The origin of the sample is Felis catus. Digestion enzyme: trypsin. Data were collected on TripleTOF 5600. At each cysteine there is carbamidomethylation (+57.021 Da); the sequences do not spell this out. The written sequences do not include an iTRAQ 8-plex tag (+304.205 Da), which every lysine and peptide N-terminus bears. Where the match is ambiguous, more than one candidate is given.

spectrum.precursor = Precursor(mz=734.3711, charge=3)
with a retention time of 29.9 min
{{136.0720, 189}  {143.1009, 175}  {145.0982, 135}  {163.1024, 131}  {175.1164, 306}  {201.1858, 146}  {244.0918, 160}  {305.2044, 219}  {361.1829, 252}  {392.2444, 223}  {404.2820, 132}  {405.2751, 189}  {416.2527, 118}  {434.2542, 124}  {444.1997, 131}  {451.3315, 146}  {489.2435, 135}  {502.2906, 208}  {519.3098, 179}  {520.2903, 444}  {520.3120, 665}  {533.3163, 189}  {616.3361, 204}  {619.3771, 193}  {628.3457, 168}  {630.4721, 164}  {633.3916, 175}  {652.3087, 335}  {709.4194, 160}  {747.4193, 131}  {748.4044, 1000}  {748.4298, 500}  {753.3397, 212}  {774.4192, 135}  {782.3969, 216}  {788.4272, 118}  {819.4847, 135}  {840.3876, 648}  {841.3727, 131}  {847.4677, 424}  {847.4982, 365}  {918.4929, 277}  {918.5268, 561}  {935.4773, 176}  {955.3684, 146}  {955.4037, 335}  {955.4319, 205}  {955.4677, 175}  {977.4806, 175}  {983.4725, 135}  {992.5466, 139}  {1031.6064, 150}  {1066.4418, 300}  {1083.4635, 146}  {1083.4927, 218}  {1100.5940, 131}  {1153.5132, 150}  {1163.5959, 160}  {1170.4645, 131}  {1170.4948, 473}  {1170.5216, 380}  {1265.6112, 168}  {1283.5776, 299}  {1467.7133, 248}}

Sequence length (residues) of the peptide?
Number of residues: 17.

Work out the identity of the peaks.
* 175.1164 = y1
* 361.1829 = y3
* 489.2435 = y4
* 652.3087 = y5
* 753.3397 = y6
* 840.3876 = y7
* 955.4037 = y8
* 1083.4635 = y9
* 1170.4948 = y10
* 1283.5776 = y11
* 392.2444 = b1
* 520.3120 = b2
* 633.3916 = b3
* 748.4044 = b4
* 847.4677 = b5
* 918.5268 = b6
* 1031.6064 = b7
* 1066.4418 = y9-NH3
* 502.2906 = b2-H2O
* 819.4847 = a5
* 244.0918 = int(QD)

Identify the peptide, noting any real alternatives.
SQIDVALSQDSTYQGER
Assignment confidence: high, 99%